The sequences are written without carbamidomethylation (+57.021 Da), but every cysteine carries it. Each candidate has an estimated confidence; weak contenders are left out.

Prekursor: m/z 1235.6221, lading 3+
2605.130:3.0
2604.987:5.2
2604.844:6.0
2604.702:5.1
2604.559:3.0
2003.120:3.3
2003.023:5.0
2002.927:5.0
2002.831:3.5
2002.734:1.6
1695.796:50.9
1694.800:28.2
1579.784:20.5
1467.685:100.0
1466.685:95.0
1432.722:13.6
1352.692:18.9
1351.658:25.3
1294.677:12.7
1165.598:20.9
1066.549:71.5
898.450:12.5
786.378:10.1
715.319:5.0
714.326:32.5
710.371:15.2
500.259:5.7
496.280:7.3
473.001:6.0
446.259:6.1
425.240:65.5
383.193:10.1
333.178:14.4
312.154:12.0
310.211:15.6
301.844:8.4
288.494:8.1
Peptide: SLSDPDVAIEQQFISAPLVDIN(+0.98)GEVGAEVTYLGEK 0.90
PTMs: deamidation on N22
Formula: C164H258N38O59
Matched intensity: 83%
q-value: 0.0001
Neutral mass: 3703.844 Da
Interpreted peaks:
2605.130:3.0 <unassigned>
2604.987:5.2 <unassigned>
2604.844:6.0 <unassigned>
2604.702:5.1 <unassigned>
2604.559:3.0 <unassigned>
2003.120:3.3 <unassigned>
2003.023:5.0 <unassigned>
2002.927:5.0 <unassigned>
2002.831:3.5 <unassigned>
2002.734:1.6 <unassigned>
1695.796:50.9 <y16+ iso1>
1694.800:28.2 <y16+>
1579.784:20.5 <y15+>
1467.685:100.0 <y14+ iso1>
1466.685:95.0 <y14+>
1432.722:13.6 <unassigned>
1352.692:18.9 <unassigned>
1351.658:25.3 <y13+>
1294.677:12.7 <y12+>
1165.598:20.9 <y11+>
1066.549:71.5 <y10+>
898.450:12.5 <b9+>
786.378:10.1 <unassigned>
715.319:5.0 <unassigned>
714.326:32.5 <b7+>
710.371:15.2 <y6+>
500.259:5.7 <unassigned>
496.280:7.3 <unassigned>
473.001:6.0 <unassigned>
446.259:6.1 <y4+>
425.240:65.5 <internal-PLVD>
383.193:10.1 <internal-PDVA>
333.178:14.4 <y3+>
312.154:12.0 <internal-PDV>
310.211:15.6 <internal-PLV>
301.844:8.4 <unassigned>
288.494:8.1 <unassigned>

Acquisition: The origin of the sample is Sordaria macrospora. Sample details: strain: R19027 (wild type); genotype: wild type; genome: PRJNA391581; material: mycelium; time: 7 days; medium: BMM liquid medium; method: trypsin digestion, pH 8. Digestion enzyme: trypsin.